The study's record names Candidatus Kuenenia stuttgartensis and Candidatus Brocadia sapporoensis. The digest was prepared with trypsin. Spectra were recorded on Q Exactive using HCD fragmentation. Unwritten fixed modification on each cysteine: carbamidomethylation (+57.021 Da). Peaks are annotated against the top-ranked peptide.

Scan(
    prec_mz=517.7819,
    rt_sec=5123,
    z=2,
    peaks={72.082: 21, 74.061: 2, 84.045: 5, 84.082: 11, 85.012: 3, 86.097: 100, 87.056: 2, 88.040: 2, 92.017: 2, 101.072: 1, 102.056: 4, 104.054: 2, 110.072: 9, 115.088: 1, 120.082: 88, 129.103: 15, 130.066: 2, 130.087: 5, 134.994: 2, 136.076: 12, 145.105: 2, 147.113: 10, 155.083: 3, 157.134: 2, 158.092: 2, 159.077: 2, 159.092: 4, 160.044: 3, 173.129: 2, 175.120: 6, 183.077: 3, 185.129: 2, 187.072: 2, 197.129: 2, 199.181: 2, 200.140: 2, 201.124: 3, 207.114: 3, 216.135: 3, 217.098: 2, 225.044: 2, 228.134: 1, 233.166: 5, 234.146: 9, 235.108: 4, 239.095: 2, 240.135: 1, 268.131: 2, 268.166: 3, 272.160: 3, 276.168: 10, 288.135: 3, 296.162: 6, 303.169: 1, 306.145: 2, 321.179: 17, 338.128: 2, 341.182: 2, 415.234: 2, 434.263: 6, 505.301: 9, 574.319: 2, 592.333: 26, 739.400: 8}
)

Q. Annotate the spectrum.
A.
84.05 a1
84.08 imm K-17
86.10 imm L/I
101.07 imm Q
120.08 imm F
129.10 y1-18
130.09 y1-17
147.11 y1
155.08 a2
157.13 AL-28 internal
159.08 SA internal
173.13 LS-28 internal
183.08 b2
185.13 AL internal
201.12 LS internal
207.11 FS-28 internal
216.14 y2-18
217.10 FS-18 internal
234.15 y2
235.11 FS internal
268.17 a3
272.16 SAL internal
288.14 FSA-18 internal
296.16 b3
303.17 y3-18
306.15 FSA internal
321.18 y3
434.26 y4
505.30 y5
574.32 y6-18
592.33 y6
739.40 y7

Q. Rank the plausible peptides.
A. (pyro)-QALFSALSSK
Reliability: confident

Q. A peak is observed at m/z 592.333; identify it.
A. The peak at m/z 592.333 is y6: the last 6 residues (SALSSK), charge 1+.

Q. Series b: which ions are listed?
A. b2 and b3.

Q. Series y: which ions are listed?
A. y1, y2, y3, y4, y5, y6 and y7.

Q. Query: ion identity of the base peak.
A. The identity of the m/z 86.097 peak is imm L/I: the immonium ion of leucine or isoleucine.